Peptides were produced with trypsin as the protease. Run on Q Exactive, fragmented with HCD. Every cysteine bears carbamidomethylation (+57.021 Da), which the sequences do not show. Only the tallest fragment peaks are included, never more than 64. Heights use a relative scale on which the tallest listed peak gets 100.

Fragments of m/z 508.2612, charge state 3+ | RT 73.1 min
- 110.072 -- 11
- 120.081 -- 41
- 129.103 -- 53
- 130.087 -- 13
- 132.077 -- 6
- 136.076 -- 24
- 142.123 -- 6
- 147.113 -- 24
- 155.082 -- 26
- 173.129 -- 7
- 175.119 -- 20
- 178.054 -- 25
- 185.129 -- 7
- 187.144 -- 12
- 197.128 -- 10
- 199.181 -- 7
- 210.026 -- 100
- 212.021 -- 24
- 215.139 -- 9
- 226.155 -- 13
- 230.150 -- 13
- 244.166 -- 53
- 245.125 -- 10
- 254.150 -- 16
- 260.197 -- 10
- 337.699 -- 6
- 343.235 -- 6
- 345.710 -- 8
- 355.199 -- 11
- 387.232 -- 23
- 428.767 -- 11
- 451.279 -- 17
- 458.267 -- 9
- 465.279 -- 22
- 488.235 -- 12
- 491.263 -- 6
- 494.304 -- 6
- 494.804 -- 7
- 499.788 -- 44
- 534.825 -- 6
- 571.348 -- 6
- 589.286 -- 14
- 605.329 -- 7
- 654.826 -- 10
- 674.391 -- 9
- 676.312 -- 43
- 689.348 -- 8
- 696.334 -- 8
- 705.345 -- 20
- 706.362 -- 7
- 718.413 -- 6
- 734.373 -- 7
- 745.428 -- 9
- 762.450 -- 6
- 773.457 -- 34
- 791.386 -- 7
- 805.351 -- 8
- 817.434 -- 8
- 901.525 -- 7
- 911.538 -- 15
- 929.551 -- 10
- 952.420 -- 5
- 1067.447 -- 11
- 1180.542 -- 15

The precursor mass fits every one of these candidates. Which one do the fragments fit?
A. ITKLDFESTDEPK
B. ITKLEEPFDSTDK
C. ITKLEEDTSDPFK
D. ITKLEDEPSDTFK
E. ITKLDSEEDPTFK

Answer: A, ITKLDFESTDEPK. Series b and y, matched ions: 15 for A, 7 for B, 7 for C, 7 for D and 9 for E.

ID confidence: confident
Interpreted peaks: immonium F (120.08); y1-H2O (129.10); y1-NH3 (130.09); y1 (147.11); a2 (187.14); b2-H2O (197.13); b2 (215.14); y2-H2O (226.16); y2 (244.17); b3 (343.24); y3-H2O (355.20); y4 (488.24); b5 (571.35); y5 (589.29); y11²⁺ (654.83); y6 (676.31); y12-H2O²⁺ (696.33); y12²⁺ (705.35); b6 (718.41); y7 (805.35); y8 (952.42); y9 (1067.45); y10 (1180.54)